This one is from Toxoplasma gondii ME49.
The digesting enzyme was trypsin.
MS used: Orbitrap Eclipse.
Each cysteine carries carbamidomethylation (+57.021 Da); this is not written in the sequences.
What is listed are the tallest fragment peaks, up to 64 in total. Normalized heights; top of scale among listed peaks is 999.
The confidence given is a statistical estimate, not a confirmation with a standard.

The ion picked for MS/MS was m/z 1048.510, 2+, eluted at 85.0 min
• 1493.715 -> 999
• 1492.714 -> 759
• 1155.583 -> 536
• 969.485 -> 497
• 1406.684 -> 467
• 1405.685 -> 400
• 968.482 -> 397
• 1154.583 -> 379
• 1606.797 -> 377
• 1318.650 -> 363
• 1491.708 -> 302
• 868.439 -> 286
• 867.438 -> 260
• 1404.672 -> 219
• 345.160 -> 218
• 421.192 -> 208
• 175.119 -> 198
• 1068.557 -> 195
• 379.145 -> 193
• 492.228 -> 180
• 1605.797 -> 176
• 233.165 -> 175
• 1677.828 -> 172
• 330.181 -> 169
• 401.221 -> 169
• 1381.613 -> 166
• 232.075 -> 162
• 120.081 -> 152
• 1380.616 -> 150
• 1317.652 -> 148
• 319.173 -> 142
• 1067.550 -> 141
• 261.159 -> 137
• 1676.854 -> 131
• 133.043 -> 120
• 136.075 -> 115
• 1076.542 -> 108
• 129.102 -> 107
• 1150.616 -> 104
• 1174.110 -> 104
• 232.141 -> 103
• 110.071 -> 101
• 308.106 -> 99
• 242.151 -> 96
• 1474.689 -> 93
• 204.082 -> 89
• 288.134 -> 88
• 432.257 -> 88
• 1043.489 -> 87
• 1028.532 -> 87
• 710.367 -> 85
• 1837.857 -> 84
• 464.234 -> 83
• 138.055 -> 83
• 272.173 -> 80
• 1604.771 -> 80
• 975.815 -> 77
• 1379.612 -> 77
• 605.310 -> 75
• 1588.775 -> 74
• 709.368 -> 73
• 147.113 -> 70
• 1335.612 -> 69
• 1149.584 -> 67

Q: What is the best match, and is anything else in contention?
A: IFCALSSYSVTGTNYLSGR - 0.99

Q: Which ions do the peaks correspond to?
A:
120.08	immonium F
133.04	immonium C(cam)
136.08	immonium Y
175.12	y1
232.14	y2
233.17	a2
261.16	b2
319.17	y3
345.16	int CAL
379.15	int FCA
421.19	b3
432.26	y4
464.23	a4
492.23	b4
605.31	b5
709.37	y6
867.44	y8
868.44	y8 isotope
968.48	y9
1067.55	y10
1154.58	y11
1155.58	y11 isotope
1317.65	y12
1404.67	y13
1474.69	y14-NH3
1491.71	y14

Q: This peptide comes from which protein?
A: Multi-pass transmembrane protein (TGME49_267620, A0A125YH16), residues 81 to 99.

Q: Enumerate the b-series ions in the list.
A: b2, b3, b4 and b5.

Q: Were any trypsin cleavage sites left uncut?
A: Missed cleavages: none.

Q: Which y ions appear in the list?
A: y1, y2, y3, y4, y6, y8, y9, y10, y11, y12, y13 and y14.